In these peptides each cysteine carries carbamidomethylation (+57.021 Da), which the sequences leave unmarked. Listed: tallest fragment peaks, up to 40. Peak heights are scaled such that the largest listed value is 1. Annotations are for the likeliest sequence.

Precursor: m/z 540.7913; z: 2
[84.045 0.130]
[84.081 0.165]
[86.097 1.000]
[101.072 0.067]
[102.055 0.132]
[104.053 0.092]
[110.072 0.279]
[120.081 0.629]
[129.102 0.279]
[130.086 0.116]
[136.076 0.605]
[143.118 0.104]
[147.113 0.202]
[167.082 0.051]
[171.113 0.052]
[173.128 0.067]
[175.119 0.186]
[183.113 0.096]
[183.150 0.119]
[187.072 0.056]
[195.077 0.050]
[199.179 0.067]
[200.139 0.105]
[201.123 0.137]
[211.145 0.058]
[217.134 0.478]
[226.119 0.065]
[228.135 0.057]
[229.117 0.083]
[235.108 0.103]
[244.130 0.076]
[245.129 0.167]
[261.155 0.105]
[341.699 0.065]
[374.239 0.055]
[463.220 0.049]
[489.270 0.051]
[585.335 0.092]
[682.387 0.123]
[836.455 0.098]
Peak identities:
m/z 147.113: y1 +K
m/z 261.155: y2 +N
m/z 374.239: y3 +L
m/z 489.270: y4 +D
m/z 836.455: y7 +FSI
m/z 245.129: b2 +PF
m/z 129.102: y1-18
m/z 130.086: y1-17
m/z 244.130: y2-17
m/z 217.134: a2
m/z 173.128: internal SI-28
m/z 183.113: internal SI-18
m/z 200.139: internal LN-28
m/z 201.123: internal SI
m/z 228.135: internal LN
m/z 229.117: internal ID
m/z 235.108: internal FS
m/z 463.220: internal FSID
m/z 84.081: immonium K-17
m/z 86.097: immonium L/I
m/z 120.081: immonium F
Call: PFFSIDLNK, confident
Formula: C52H77N11O14
Precursor error: +2.7 ppm
Cleavages seen: 5 of 8
Protein match: Phorbol-ester/DAG-type domain-containing protein (citk-2, Q21025)
Protein's organism: Caenorhabditis elegans

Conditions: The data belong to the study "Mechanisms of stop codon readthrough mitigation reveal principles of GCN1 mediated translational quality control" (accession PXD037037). Species in the dataset: Caenorhabditis elegans and Homo sapiens. Protease: trypsin. Instrument: Q Exactive HF (fragmentation by HCD).